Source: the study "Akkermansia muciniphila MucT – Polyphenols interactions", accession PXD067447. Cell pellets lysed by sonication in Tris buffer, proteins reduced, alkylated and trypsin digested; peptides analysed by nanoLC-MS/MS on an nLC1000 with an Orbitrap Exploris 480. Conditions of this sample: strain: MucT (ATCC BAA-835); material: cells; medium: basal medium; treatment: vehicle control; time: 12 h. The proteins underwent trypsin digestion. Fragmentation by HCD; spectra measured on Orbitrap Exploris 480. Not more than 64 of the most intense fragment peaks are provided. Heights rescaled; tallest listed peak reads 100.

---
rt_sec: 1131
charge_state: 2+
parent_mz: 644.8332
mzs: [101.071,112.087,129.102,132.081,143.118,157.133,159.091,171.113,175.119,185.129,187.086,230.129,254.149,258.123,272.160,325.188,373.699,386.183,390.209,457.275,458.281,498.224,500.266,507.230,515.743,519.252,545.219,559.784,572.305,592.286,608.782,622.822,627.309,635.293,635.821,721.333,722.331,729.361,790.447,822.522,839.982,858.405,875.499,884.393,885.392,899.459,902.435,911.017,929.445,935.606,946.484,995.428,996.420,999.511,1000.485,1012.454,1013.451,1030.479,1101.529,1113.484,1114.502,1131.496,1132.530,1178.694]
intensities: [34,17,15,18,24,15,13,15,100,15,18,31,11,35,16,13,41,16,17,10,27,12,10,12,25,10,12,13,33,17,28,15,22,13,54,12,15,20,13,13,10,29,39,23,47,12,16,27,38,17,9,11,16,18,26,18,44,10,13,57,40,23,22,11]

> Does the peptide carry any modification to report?
No.

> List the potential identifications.
1. GLTAAEAREQSR (99%)

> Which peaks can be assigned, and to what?
imm Q (101.071); imm R-NH3 (112.087); a2 (143.118); b2 (171.113); y1 (175.119); b3-H2O (254.149); b3 (272.160); b4-H2O (325.188); y6++ (373.699); y3 (390.209); y4 (519.252); y10++ (559.784); y6-NH3 (729.361); y7-NH3 (858.405); b9 (899.459); y8-NH3 (929.445); y9-NH3 (1000.485); y10-NH3 (1101.529)

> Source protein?
Sel1 domain protein repeat-containing protein (Amuc_1976, B2UNS3), residues 294 to 305.

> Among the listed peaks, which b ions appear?
b2, b3 and b9.

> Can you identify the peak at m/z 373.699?
m/z: 373.699 | Ion: y6++ | Description: the last 6 residues (AREQSR), charge 2+

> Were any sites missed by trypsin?
The peptide has 1, after R8.